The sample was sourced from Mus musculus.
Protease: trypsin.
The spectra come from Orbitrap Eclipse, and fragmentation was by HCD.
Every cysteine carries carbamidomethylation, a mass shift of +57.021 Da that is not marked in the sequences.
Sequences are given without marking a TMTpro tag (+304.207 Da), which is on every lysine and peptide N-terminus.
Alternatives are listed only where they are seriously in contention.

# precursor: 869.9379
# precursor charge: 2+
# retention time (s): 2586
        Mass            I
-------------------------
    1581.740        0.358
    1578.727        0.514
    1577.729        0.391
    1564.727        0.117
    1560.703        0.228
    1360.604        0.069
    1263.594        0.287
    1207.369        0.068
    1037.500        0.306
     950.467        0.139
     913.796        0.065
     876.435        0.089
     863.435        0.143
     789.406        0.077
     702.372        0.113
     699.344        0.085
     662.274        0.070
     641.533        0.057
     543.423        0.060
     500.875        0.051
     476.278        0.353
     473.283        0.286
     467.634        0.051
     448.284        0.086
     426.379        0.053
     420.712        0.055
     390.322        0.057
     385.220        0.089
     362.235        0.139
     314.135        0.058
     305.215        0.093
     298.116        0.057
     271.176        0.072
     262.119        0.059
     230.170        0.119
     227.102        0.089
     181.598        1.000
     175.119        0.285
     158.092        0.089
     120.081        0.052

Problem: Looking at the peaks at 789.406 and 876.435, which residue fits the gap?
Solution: Here the gap is 87.029, a match for serine (S) with its residue mass of 87.032.

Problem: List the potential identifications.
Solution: GNPESSFNEANLR 0.99

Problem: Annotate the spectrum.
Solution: 175.12 = y1, 473.28 = y4, 863.44 = y7, 950.47 = y8, 1037.50 = y9, 1263.59 = y11, 362.24 = b1, 476.28 = b2, 702.37 = b4, 789.41 = b5, 876.44 = b6, 158.09 = y1-NH3, 271.18 = y2-NH3, 385.22 = y3-NH3, 699.34 = y6-NH3, 1360.60 = y12-NH3, 448.28 = a2, 227.10 = int(PE), 262.12 = int(FN), 314.14 = int(PES), 662.27 = int(PESSFN), 120.08 = imm F, 305.22 = whole tag

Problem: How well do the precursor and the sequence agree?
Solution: A theoretical m/z of 869.9376 puts the error at +0.3 ppm.

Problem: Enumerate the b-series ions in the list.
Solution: b1, b2, b4, b5 and b6.

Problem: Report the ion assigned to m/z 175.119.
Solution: Peak at m/z 175.119, assigned y1: the last residue (R), charge 1+.